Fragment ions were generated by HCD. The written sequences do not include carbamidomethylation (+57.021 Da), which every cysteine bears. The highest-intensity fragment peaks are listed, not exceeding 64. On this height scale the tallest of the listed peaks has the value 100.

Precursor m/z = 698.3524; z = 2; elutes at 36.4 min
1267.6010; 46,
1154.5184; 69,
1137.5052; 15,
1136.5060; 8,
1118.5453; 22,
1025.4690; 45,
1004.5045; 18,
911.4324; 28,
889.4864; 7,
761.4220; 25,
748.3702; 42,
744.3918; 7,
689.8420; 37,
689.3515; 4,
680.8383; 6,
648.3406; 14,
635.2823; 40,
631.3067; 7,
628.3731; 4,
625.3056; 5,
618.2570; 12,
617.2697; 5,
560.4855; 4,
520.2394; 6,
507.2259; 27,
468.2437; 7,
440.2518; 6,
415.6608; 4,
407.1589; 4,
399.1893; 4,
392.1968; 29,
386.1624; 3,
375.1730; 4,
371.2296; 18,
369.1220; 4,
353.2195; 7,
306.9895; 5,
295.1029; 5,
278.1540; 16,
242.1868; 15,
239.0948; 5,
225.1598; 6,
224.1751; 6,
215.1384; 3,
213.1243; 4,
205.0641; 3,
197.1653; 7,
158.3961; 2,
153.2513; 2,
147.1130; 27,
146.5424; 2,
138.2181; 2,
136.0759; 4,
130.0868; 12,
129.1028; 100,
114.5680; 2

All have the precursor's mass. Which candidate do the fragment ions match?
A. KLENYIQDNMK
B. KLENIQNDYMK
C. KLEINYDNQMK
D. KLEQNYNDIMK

Option: A; peptide: KLENYIQDNMK.

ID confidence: very high
Explained peaks: 129.1028 -> y1-H2O, 1154.5184 -> y9, 1267.6010 -> y10, 1025.4690 -> y8, 748.3702 -> y6, 635.2823 -> y5, 689.8420 -> precursor-NH3(2+), 392.1968 -> y3, 911.4324 -> y7, 507.2259 -> y4, 147.1130 -> y1, 761.4220 -> b6, 1118.5453 -> b9, 371.2296 -> b3, 1004.5045 -> b8, 278.1540 -> y2, 242.1868 -> b2, 648.3406 -> b5, 618.2570 -> y5-NH3, 130.0868 -> y1-NH3, 1136.5060 -> y9-H2O, 468.2437 -> b4-NH3, 744.3918 -> b6-NH3, 889.4864 -> b7, 631.3067 -> b5-NH3, 353.2195 -> b3-H2O, 520.2394 -> int LENY, 224.1751 -> b2-H2O, 225.1598 -> b2-NH3, 617.2697 -> y5-H2O, 625.3056 -> b10(2+), 375.1730 -> y3-NH3, 689.3515 -> precursor-H2O(2+), 407.1589 -> int ENY, 136.0759 -> Y immonium